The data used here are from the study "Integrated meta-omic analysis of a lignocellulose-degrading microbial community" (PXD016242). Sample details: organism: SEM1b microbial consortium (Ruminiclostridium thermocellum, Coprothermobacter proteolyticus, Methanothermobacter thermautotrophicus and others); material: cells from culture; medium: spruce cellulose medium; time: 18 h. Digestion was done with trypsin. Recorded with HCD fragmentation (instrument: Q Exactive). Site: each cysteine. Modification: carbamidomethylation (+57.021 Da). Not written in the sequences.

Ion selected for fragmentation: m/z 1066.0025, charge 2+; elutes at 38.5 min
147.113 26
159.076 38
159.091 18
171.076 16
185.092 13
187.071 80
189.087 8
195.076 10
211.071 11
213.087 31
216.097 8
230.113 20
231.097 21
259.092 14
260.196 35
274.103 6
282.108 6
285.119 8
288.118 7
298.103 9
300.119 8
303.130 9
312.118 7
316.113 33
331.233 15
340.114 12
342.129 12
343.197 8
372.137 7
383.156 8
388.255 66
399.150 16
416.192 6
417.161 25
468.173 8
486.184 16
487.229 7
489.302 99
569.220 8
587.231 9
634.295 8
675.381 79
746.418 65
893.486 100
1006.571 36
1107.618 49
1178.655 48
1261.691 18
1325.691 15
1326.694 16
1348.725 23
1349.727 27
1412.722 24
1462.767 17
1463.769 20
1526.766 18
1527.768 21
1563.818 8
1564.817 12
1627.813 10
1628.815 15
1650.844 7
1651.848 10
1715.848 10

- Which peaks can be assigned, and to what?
  147.113 = y1; 159.076 = a2; 159.091 = imm W; 171.076 = int TS-H2O; 187.071 = b2; 189.087 = int TS; 213.087 = int ET-H2O; 216.097 = int TN; 230.113 = int TGA; 231.097 = int ET; 259.092 = int EE; 260.196 = y2; 285.119 = int STN-H2O; 288.118 = a3; 298.103 = b3-H2O; 303.130 = int STN; 316.113 = b3; 331.233 = y3; 343.197 = int TGAL; 388.255 = y4; 399.150 = b4-H2O; 416.192 = int AWTG; 417.161 = b4; 486.184 = b5-H2O; 489.302 = y5; 587.231 = b6-H2O; 675.381 = y6; 746.418 = y7; 893.486 = y8; 1006.571 = y9; 1107.618 = y10; 1178.655 = y11; 1261.691 = y12-CH4SO; 1325.691 = y12; 1326.694 = y12 isotope; 1348.725 = y13-CH4SO; 1349.727 = y13-CH4SO isotope; 1412.722 = y13; 1462.767 = y14-CH4SO; 1463.769 = y14-CH4SO isotope; 1526.766 = y14; 1527.768 = y14 isotope; 1563.818 = y15-CH4SO; 1564.817 = y15-CH4SO isotope; 1627.813 = y15; 1628.815 = y15 isotope; 1650.844 = y16-CH4SO; 1651.848 = y16-CH4SO isotope

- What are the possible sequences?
  GEETSTNSM[Oxidation]ATIFAWTGALK
Probability correct: 0.99

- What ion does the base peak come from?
  That's y8 at m/z 893.486, in other words the last 8 residues (FAWTGALK), charge 1+.

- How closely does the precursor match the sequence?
  Theoretical m/z = 1066.0042, thus error = -1.6 ppm.